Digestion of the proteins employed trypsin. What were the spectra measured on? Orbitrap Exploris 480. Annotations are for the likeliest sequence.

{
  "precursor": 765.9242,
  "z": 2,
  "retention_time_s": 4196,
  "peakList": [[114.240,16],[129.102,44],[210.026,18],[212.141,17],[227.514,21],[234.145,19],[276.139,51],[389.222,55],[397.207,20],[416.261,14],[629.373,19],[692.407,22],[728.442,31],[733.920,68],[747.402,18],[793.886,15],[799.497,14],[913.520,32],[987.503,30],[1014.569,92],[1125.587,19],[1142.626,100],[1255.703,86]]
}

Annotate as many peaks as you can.
1142.63 [y10], 1014.57 [y9], 1255.70 [y11], 389.22 [b3], 276.14 [b2], 913.52 [y8], 728.44 [y6], 692.41 [y12²⁺], 629.37 [y5], 212.14 [b2-CH4SO], 416.26 [y3]

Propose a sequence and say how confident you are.
M(ox)KIQTNAVNVLQR [0.99]

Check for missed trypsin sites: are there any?
1, C-terminal to K2.

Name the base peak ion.
The peak at m/z 1142.626 is the ion y10, which here means the last 10 residues (QTNAVNVLQR), charge 1+.

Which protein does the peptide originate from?
Small ribosomal subunit protein mS23 (RSM25, P40496), residues 1 to 13.